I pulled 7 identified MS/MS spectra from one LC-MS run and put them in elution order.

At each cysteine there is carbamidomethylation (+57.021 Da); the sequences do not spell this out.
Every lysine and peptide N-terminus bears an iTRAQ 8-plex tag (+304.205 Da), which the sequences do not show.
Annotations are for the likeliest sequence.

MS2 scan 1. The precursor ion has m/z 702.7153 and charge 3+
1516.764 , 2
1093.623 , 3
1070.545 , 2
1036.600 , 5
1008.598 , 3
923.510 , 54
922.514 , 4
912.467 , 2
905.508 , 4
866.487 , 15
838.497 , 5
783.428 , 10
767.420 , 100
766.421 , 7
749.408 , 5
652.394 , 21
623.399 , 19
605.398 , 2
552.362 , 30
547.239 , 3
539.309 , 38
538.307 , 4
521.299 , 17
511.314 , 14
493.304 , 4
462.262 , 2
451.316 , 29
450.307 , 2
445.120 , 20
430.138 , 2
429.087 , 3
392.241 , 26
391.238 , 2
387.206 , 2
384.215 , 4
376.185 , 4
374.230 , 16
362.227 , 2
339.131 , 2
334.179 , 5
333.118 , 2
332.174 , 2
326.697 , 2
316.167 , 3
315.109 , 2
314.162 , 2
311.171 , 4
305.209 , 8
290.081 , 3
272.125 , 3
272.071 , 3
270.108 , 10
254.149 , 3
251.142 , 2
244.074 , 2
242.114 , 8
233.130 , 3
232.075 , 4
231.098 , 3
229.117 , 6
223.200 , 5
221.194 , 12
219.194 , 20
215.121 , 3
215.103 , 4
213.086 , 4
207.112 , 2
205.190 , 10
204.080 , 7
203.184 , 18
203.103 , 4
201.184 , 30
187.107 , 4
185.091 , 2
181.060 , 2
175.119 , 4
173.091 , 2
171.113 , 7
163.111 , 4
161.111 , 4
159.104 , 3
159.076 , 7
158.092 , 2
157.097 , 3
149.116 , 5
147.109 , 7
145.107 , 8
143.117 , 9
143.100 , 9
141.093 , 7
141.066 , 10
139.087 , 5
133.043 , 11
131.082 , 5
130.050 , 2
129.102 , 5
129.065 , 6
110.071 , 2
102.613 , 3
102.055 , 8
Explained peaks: 102.055 E immonium, 129.102 internal-VG-CO, 131.082 internal-GT-CO, 133.043 C(cam) immonium, 141.066 internal-GT-H2O, 143.117 internal-GL-CO, 157.097 internal-VG, 159.076 internal-GT, 171.113 internal-GL, 173.091 internal-AT, 187.107 internal-DV-CO, 203.103 internal-TE-CO, 204.080 internal-CA-CO, 213.086 internal-TE-H2O, 215.103 internal-DV, 229.117 internal-ID, 231.098 internal-TE, 232.075 internal-CA, 272.071 internal-EC-H2O, 272.125 internal-DVG, 290.081 internal-EC, 305.209 tag ion, 315.109 internal-CAT-H2O, 333.118 internal-CAT, 376.185 internal-FID, 392.241 b1, 451.316 y1, 511.314 a2, 521.299 b2-H2O, 539.309 b2, 552.362 y2, 605.398 y3-H2O, 623.399 y3, 652.394 b3, 749.408 b4-H2O, 767.420 b4, 783.428 y4, 838.497 a5, 866.487 b5, 912.467 y5, 923.510 b6, 1008.598 a7, 1036.600 b7, 1070.545 y7, 1093.623 b8
Likeliest peptide: SFIDVGLGTECATK, probability 99%
Modified residues: only the fixed ones | Measured neutral mass: 2105.124 Da

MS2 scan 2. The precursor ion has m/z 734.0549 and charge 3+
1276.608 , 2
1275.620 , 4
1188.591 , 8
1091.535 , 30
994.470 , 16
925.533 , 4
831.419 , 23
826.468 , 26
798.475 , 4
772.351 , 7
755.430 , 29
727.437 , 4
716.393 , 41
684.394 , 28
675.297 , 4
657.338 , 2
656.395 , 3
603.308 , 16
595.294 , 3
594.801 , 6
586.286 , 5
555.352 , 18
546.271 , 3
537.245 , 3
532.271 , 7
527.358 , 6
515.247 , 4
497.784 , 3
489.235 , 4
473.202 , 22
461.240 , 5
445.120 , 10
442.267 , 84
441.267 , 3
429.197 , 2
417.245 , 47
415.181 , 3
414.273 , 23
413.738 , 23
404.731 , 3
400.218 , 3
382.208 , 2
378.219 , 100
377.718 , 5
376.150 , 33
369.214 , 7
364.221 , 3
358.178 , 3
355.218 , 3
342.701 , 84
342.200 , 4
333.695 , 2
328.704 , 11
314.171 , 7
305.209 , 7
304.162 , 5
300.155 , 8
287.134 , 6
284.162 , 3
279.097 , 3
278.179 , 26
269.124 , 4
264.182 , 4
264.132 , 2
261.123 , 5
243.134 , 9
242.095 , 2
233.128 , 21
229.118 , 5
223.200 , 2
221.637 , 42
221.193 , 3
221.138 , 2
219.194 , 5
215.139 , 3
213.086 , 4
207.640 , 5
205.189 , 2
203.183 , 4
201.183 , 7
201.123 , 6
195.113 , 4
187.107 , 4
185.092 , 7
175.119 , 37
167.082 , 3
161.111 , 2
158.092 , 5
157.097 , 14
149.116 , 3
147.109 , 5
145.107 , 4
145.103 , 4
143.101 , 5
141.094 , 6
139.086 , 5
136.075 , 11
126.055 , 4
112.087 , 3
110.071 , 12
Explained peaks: 110.071 H immonium, 112.087 R-NH3 immonium, 136.075 Y immonium, 157.097 internal-SP-CO, 158.092 y1-NH3, 167.082 internal-SP-H2O, 175.119 y1, 185.092 internal-SP, 187.107 internal-VS, 195.113 internal-PP, 201.123 internal-DI-CO, 215.139 internal-LE-CO, 221.637 b1++, 229.118 internal-DI, 233.128 internal-PY-CO, 243.134 internal-LE, 261.123 internal-PY, 278.179 b2++, 279.097 internal-YD, 284.162 internal-VSP, 287.134 y2-NH3, 300.155 internal-DIA, 304.162 y2, 305.209 tag ion, 314.171 internal-LEA, 333.695 b3-H2O++, 342.701 b3++, 358.178 internal-PPY, 369.214 b4-H2O++, 376.150 internal-PYD, 378.219 b4++, 400.218 y3-NH3, 404.731 b5-H2O++, 413.738 b5++, 414.273 a1, 415.181 internal-DIAD, 417.245 y3, 429.197 internal-ADLE, 442.267 b1, 473.202 internal-PPYD, 489.235 y8-NH3++, 497.784 b7-H2O++, 515.247 y4-NH3, 527.358 a2, 532.271 y4, 546.271 y9++, 555.352 b2, 586.286 y5-NH3, 594.801 y10++, 595.294 y10++ iso1, 603.308 y5, 656.395 a3, 675.297 internal-PYDIAD, 684.394 b3, 716.393 y6, 727.437 a4, 755.430 b4, 798.475 a5, 826.468 b5, 831.419 y7, 925.533 b6, 994.470 y8, 1091.535 y9, 1188.591 y10, 1275.620 y11, 1276.608 y11 iso1
Likeliest peptide: HLEAAVSPPYDIADLER, probability 99%
Modified residues: only the fixed ones | Measured neutral mass: 2199.143 Da

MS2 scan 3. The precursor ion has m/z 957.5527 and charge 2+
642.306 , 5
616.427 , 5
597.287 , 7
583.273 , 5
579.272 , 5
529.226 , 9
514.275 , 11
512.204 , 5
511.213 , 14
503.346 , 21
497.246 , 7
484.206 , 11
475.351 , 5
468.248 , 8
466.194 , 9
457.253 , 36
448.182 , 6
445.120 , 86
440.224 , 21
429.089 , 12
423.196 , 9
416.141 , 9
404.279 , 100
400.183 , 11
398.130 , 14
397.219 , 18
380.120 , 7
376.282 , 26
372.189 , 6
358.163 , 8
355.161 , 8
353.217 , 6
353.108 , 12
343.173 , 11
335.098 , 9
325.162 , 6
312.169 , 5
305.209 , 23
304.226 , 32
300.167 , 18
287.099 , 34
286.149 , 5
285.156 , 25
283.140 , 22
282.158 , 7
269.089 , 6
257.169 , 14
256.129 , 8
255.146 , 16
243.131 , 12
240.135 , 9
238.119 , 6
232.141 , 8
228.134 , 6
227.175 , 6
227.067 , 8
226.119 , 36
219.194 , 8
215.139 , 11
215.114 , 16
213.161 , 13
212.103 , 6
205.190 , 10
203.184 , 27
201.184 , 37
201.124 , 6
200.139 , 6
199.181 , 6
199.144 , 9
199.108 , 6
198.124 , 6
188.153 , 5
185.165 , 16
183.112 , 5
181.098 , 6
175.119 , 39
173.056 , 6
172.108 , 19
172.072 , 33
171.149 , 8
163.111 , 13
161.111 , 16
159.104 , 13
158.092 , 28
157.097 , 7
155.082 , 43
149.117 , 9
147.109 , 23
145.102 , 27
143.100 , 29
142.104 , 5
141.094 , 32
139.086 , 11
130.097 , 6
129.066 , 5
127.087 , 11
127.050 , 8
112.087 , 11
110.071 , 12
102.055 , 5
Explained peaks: 102.055 E immonium, 112.087 R-NH3 immonium, 158.092 y1-NH3, 175.119 y1, 215.114 y2-NH3, 226.119 internal-PGA, 232.141 y2, 238.119 internal-TPG-H2O, 256.129 internal-TPG, 283.140 internal-PGAG, 285.156 internal-GNL, 286.149 y3-NH3, 287.099 internal-DGN, 305.209 tag ion, 343.173 y4-NH3, 358.163 internal-LED, 376.282 a1, 400.183 internal-DGNL, 404.279 b1, 416.141 internal-EDGN, 440.224 y5-NH3, 457.253 y5, 475.351 a2, 503.346 b2, 616.427 b3
Likeliest peptide: VVLEDGNLLVTPGAGR, probability 90%
Modified residues: only the fixed ones | Measured neutral mass: 1913.091 Da

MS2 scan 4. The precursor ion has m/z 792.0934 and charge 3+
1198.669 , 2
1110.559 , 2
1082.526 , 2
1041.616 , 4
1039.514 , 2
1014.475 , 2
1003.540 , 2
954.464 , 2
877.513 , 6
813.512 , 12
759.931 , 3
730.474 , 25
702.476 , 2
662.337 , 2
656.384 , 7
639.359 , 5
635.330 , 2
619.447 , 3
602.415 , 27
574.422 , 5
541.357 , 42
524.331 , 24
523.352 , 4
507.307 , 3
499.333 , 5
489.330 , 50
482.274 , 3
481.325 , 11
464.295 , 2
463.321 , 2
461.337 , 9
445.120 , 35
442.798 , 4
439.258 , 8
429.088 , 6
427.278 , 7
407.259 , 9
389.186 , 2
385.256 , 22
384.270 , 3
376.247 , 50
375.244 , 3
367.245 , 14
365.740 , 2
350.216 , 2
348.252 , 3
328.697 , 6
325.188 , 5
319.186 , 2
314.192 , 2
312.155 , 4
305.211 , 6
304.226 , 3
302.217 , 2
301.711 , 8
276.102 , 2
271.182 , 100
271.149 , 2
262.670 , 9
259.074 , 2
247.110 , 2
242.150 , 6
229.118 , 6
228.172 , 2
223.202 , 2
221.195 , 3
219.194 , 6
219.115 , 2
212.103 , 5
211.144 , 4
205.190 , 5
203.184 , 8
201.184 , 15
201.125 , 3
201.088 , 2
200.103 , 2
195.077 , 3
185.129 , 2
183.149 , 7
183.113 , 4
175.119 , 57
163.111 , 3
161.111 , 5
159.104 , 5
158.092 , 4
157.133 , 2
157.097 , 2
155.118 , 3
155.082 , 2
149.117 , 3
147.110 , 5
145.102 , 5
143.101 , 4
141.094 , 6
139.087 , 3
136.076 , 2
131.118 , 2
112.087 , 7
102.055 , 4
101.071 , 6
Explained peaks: 101.071 Q immonium, 102.055 E immonium, 112.087 R-NH3 immonium, 158.092 y1-NH3, 175.119 y1, 183.149 internal-PL-CO, 200.103 internal-AGA, 201.088 internal-AE, 201.125 internal-VE-CO, 211.144 internal-PL, 219.115 internal-M[+15.9949]V-CO, 229.118 internal-VE, 242.150 internal-LQ, 247.110 internal-M[+15.9949]V, 262.670 y4-NH3++, 271.182 y4++, 276.102 internal-QM[+15.9949], 305.211 tag ion, 314.192 y2-NH3, 328.697 y5++, 348.252 a1, 367.245 internal-PLR, 376.247 b1, 389.186 internal-LQM[+15.9949], 427.278 y3-NH3, 461.337 a2, 482.274 internal-DPLR, 489.330 b2, 523.352 y4-H2O, 524.331 y4-NH3, 541.357 y4, 574.422 a3, 602.415 b3, 635.330 y12++, 639.359 y5-NH3, 656.384 y5, 702.476 a4, 730.474 b4, 813.512 b5-CH4SO, 877.513 b5, 954.464 y8-NH3, 1041.616 b7-CH4SO, 1082.526 y10-NH3
Likeliest peptide: ALLQM[+15.9949]VEVAGAAEDDPLRR, probability 99%
Modified residues: oxidation on M5 | Measured neutral mass: 2373.258 Da

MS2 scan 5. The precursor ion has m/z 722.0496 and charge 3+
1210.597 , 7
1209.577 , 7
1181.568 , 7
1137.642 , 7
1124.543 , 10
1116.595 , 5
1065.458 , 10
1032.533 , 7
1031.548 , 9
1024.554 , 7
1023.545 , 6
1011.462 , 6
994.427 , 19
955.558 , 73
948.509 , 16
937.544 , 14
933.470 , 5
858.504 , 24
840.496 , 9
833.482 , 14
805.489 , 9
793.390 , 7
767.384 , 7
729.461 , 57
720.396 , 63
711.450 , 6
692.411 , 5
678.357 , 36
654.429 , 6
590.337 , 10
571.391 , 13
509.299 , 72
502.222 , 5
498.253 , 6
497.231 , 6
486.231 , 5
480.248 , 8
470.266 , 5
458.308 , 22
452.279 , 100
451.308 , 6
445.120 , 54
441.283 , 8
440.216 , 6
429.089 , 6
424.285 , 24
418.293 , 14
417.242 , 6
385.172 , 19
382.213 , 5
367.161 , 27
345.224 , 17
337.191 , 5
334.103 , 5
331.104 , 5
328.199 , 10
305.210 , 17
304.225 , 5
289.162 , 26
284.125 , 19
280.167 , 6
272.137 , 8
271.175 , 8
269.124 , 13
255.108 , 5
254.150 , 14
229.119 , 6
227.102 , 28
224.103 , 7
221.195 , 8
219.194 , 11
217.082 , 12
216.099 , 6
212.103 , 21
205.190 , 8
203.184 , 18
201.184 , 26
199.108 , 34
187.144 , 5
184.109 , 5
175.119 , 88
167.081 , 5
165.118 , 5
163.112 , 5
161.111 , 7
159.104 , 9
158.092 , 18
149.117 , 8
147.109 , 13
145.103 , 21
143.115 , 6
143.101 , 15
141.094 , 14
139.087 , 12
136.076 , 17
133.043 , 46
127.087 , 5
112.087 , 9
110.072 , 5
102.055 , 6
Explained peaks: 102.055 E immonium, 112.087 R-NH3 immonium, 133.043 C(cam) immonium, 158.092 y1-NH3, 175.119 y1, 184.109 internal-PN-CO, 199.108 internal-PE-CO, 212.103 internal-PN, 217.082 internal-DT, 227.102 internal-PE, 229.119 internal-LD, 269.124 internal-GPN, 271.175 y2-NH3, 284.125 internal-PEG, 305.210 tag ion, 328.199 y3-NH3, 345.224 y3, 382.213 internal-GPNL, 385.172 internal-PEGT, 424.285 a1, 440.216 internal-PNLD, 441.283 y4-NH3, 452.279 b1, 458.308 y4, 498.253 internal-PEGTI, 509.299 b2, 571.391 y5, 654.429 y6-H2O, 692.411 a4, 711.450 y7-H2O, 720.396 b4, 729.461 y7, 805.489 a5, 833.482 b5, 840.496 y8-H2O, 858.504 y8, 937.544 y9-H2O, 948.509 b6, 955.558 y9, 1031.548 b7-H2O, 1032.533 b7-NH3, 1209.577 b8, 1210.597 b8 iso1
Likeliest peptide: FGPNLDTCPEGTILGLR, probability 99%
Modified residues: only the fixed ones | Measured neutral mass: 2163.127 Da

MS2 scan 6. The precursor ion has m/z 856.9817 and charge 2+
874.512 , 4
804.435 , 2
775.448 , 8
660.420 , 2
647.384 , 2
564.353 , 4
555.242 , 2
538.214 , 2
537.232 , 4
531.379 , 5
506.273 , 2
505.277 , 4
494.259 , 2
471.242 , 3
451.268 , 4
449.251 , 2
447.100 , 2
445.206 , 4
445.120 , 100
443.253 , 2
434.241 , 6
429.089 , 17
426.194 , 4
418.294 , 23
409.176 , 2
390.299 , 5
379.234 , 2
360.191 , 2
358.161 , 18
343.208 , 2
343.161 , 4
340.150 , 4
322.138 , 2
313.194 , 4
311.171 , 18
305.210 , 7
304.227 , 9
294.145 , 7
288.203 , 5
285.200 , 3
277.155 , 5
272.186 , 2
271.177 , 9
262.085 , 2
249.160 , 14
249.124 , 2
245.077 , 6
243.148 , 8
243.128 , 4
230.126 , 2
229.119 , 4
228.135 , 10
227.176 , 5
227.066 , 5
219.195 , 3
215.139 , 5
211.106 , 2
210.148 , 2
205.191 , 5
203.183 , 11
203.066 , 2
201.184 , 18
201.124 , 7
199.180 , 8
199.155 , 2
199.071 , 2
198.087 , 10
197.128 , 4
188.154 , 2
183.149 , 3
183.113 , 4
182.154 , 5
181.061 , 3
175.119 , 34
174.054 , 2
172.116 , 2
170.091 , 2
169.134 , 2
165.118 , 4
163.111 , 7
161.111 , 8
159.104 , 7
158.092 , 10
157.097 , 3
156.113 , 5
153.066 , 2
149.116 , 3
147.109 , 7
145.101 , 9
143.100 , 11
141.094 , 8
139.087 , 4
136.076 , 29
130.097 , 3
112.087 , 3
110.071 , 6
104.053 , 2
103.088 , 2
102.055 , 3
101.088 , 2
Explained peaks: 102.055 E immonium, 104.053 M immonium, 112.087 R-NH3 immonium, 136.076 Y immonium, 158.092 y1-NH3, 175.119 y1, 271.177 y2-NH3, 288.203 y2, 305.210 tag ion, 340.150 internal-LED-H2O, 343.161 internal-DLN, 358.161 internal-LED, 390.299 a1, 418.294 b1, 434.241 y3-NH3, 451.268 y3, 471.242 internal-LEDL, 531.379 b2, 564.353 y4, 647.384 y5-CH4SO, 660.420 b3, 775.448 b4, 874.512 y7-CH4SO
Likeliest peptide: ILEDLNM[+15.9949]LYIR, probability 99%
Modified residues: oxidation on M7 | Measured neutral mass: 1711.949 Da

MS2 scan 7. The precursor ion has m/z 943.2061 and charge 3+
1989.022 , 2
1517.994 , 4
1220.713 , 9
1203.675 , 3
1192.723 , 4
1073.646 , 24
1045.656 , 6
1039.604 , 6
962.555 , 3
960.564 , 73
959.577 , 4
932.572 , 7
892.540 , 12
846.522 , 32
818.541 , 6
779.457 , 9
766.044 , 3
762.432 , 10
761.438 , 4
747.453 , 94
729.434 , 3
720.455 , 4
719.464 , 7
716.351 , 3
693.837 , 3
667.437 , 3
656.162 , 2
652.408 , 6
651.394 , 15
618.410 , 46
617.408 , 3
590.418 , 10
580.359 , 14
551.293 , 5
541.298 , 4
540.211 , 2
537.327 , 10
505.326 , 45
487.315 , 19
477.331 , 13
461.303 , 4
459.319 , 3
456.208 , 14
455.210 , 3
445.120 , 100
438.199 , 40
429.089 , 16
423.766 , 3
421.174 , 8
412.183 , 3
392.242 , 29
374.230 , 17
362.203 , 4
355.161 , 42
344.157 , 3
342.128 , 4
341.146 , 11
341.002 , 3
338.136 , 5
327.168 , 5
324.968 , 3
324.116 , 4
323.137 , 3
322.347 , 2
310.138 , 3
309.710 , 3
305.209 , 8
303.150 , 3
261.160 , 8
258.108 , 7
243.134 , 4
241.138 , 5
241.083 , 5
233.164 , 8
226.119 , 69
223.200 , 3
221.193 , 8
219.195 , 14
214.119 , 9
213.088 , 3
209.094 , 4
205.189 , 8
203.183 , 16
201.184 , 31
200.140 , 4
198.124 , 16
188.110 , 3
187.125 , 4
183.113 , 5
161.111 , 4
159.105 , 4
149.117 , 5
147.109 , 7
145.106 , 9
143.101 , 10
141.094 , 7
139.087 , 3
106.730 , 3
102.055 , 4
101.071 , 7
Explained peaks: 101.071 Q immonium, 102.055 E immonium, 198.124 internal-PQ-CO, 214.119 internal-VN, 226.119 internal-PQ, 233.164 internal-LF-CO, 243.134 internal-LE, 258.108 internal-QE, 261.160 internal-LF, 305.209 tag ion, 355.161 internal-PQE, 362.203 internal-TLF, 392.242 b1, 456.208 internal-PQET, 477.331 a2, 487.315 b2-H2O, 505.326 b2, 580.359 y2, 590.418 a3, 618.410 b3, 651.394 y3, 652.408 y3 iso1, 716.351 internal-PQETLF, 719.464 a4, 720.455 a4 iso1, 747.453 b4, 761.438 y4-H2O, 762.432 y4-NH3, 779.457 y4, 846.522 b5, 892.540 y5, 932.572 a6, 960.564 b6, 1039.604 y6, 1045.656 a7, 1073.646 b7, 1192.723 a8, 1220.713 b8
Likeliest peptide: SLLEVNLFPQETLFLQAKE, probability 99%
Modified residues: only the fixed ones | Measured neutral mass: 2826.596 Da

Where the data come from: The sample was sourced from Rattus rattus. The sample: material: INS-1E insulinoma cells; strain: INS-1E. Digestion of the proteins employed trypsin. Measured on LTQ Orbitrap Velos (HCD).